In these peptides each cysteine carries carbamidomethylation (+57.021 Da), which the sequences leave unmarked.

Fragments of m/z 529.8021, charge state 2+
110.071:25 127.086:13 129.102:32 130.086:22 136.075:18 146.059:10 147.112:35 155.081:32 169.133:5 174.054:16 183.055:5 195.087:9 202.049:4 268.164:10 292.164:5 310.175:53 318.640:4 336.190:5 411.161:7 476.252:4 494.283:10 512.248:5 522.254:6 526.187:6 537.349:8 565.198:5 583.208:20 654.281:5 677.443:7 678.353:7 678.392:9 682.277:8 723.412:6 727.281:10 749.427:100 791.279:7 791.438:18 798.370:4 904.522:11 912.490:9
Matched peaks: y_1+ 147.112 | y_2+ 310.175 | y_4+ 522.254 | y_5+ 678.353 | y_6+ 791.438 | y_7+ 904.522 | b_2+ 155.081 | b_3+ 268.164 | b_5+ 537.349 | b_7+ 749.427 | b_8+ 912.490 | y_1-H2O+ 129.102 | y_1-NH3+ 130.086 | y_2-H2O+ 292.164 | a_2+ 127.086 | imm(Y) 136.075
Candidates:
1. [+26.0157]-AGLLRPDYK: medium, 65%
Neutral mass: 1057.590 Da

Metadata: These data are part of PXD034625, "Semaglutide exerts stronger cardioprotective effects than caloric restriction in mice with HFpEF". The biological material was derived from Mus musculus. Sample conditions: material: blood plasma. Proteins were digested with trypsin. Ion dissociation was performed by HCD.